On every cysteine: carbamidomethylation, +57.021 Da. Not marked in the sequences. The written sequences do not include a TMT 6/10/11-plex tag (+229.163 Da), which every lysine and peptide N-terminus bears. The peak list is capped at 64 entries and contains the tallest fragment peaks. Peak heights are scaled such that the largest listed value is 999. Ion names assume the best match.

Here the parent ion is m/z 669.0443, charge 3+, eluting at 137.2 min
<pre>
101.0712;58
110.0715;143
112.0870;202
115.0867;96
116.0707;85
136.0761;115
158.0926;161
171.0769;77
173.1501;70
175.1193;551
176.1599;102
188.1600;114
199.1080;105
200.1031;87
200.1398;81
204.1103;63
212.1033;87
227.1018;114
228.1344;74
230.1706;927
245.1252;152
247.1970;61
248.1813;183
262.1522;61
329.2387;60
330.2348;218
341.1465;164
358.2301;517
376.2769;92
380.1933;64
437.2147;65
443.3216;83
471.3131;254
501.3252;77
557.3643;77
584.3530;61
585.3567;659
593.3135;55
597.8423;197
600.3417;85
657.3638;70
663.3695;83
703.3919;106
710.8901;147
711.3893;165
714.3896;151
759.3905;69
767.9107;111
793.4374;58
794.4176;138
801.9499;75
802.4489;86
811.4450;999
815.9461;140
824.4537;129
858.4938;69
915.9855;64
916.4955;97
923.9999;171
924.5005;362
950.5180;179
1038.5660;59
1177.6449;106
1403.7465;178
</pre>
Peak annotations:
175.1193,y(1)
262.1522,y(2)
600.3417,y(6)
657.3638,y(7)
714.3896,y(8)
710.8901,y(14) 2+
767.9107,y(15) 2+
824.4537,y(16) 2+
358.2301,b(1)
471.3131,b(2)
585.3567,b(3)
811.4450,b(5)
1038.5660,b(7)
597.8423,b(8) 2+
703.3919,b(11) 2+
815.9461,b(14) 2+
158.0926,y(1)-NH3
245.1252,y(2)-NH3
950.5180,y(10)-NH3
1403.7465,y(14)-NH3
759.3905,y(15)-NH3 2+
793.4374,b(5)-H2O
794.4176,b(5)-NH3
1177.6449,b(8)-NH3
330.2348,a(1)
443.3216,a(2)
557.3643,a(3)
663.3695,prec-NH3 3+
199.1080,int. PE-CO
200.1398,int. LN-CO
212.1033,int. NP
227.1018,int. PE
228.1344,int. LN
341.1465,int. NPE
380.1933,int. PGGPA
437.2147,int. PGGPAG
101.0712,immonium Q
112.0870,immonium R-NH3
230.1706,intact tag
711.3893,y(14) 2+ isotope
Ranked matches:
1. QLNPENIRPGGPAGLSR (confident, 99%)
Calculated monoisotopic mass: 2004.1068 Da; Precursor error: +2.1 ppm; Intensity explained: 76%; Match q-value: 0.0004

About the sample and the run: Sampled organism(s): Mus musculus. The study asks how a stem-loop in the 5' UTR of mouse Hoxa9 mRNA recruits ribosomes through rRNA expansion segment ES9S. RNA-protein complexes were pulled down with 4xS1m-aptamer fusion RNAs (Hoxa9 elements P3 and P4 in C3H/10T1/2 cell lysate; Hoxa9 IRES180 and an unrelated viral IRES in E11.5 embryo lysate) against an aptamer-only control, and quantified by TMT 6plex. Recorded for this sample: strain: C3H/10T1/2; material: cell lysate; extract: 4xS1m aptamer RNA pulldown, RNase A eluate. The digestion used trypsin. Fragment spectra were generated by HCD and measured on LTQ Orbitrap Elite.